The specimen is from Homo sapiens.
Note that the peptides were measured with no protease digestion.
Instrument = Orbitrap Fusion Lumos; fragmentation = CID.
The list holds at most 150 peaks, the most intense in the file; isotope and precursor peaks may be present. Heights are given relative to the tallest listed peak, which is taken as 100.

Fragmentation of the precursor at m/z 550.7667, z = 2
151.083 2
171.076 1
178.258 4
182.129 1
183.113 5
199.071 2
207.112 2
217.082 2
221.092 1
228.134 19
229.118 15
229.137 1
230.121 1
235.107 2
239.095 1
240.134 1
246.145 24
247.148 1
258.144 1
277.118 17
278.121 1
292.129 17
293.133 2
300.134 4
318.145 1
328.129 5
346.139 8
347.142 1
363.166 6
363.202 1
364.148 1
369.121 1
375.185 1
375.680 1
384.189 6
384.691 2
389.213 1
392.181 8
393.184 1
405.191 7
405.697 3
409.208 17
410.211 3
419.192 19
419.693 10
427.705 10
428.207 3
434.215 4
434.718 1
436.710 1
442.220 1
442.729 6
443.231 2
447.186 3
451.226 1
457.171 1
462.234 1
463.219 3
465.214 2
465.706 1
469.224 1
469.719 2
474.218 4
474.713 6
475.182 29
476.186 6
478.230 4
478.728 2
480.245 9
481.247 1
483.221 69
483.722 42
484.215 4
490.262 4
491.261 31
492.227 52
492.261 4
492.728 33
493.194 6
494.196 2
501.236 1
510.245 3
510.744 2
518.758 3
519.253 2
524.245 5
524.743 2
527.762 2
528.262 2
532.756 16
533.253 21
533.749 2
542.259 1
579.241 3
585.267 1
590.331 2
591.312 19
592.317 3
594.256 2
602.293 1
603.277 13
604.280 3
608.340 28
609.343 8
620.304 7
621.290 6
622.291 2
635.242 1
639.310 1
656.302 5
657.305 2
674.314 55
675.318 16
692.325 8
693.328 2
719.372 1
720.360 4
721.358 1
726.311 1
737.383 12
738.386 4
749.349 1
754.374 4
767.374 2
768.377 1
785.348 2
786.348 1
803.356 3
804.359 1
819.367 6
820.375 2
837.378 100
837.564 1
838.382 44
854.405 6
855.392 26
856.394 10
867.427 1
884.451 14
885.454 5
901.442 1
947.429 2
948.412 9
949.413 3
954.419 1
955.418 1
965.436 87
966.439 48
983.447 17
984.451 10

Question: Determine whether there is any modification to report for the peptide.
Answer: No reportable modification.

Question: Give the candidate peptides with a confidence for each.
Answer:
  ESFEKAYQV	secure, 99%

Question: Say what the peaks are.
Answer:
837.38 b7-H2O
965.44 b8-H2O
483.22 b8-H2O++
674.31 b6-H2O
492.23 b8++
966.44 b8-H2O isotope
838.38 b7-H2O isotope
483.72 b8-H2O++ isotope
492.73 b8++ isotope
491.26 internal KAYQ
475.18 b4-H2O
608.34 y5
855.39 b7
246.15 y2
228.13 y2-H2O
419.19 b7-H2O++
591.31 y5-NH3
409.21 y3
983.45 b8
277.12 internal FE
292.13 internal YQ
675.32 b6-H2O isotope
229.12 y2-NH3
884.45 y7
603.28 b5-H2O
737.38 y6
856.39 b7 isotope
984.45 b8 isotope
419.69 b7-H2O++ isotope
480.25 y4
392.18 y3-NH3
692.33 b6
346.14 b3-H2O
609.34 y5 isotope
363.17 internal AYQ
621.29 b5
442.73 y7++
493.19 b4
476.19 b4-H2O isotope
885.45 y7 isotope
720.36 y6-NH3
434.22 y7-NH3++
738.39 y6 isotope
492.26 internal KAYQ isotope
604.28 b5-H2O isotope
592.32 y5-NH3 isotope
410.21 y3 isotope
463.22 y4-NH3
199.07 b2-H2O
693.33 b6 isotope
217.08 b2
443.23 y7++ isotope
207.11 internal SF-CO
235.11 internal SF
622.29 b5 isotope
293.13 internal YQ isotope
494.20 b4 isotope
364.15 b3
247.15 y2 isotope
278.12 internal FE isotope
229.14 y2-H2O isotope
481.25 y4 isotope
393.18 y3-NH3 isotope
462.23 y4-H2O
240.13 internal EK-H2O
867.43 y7-NH3
230.12 y2-NH3 isotope
721.36 y6-NH3 isotope
347.14 b3-H2O isotope
434.72 y7-NH3++ isotope
719.37 y6-H2O
363.20 internal KAY
258.14 internal EK

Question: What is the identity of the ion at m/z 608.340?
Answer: m/z 608.340: y5, the last 5 residues (KAYQV), charge 1+.